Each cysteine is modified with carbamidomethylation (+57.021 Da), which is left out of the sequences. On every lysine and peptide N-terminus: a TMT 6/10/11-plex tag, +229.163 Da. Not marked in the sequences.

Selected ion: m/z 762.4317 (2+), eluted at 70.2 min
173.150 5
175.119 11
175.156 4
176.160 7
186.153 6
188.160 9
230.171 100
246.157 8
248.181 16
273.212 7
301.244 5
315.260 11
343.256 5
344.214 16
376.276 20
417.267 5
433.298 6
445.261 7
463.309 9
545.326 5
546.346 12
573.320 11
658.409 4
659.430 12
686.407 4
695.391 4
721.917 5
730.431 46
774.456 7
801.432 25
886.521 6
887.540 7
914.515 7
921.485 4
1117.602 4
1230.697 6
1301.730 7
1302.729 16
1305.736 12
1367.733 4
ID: NTQLDLM[Oxidation]SK [0.99]
Elemental formula: C59[13C]8H116N14[15N]2O21S
Monoisotopic mass: 1522.8431 Da
Share of listed intensity explained: 65%
Cleavages seen: 8 of 8
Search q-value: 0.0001
Observed mass: 1522.849 Da
Residues the ladder does not order: none
Fragment annotation:
tag ion 230.171
b1 344.214
y1 376.276
a2 417.267
b2 445.261
y2 463.309
a3 545.326
y3-CH4SO 546.346
b3 573.320
a4 658.409
y4-CH4SO 659.430
b4 686.407
precursor-CH4SO^2 730.431
y5-CH4SO 774.456
b5 801.432
a6 886.521
y6-CH4SO 887.540
b6 914.515

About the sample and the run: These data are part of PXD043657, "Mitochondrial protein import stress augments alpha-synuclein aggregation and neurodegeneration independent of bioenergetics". Sampled organism(s): Mus musculus. Experimental condition: material: spinal cord, Triton X-100 insoluble fraction; extract: 0.5% Triton X-100 insoluble fraction. Protease for the digest: trypsin. Spectra from Orbitrap Fusion Lumos.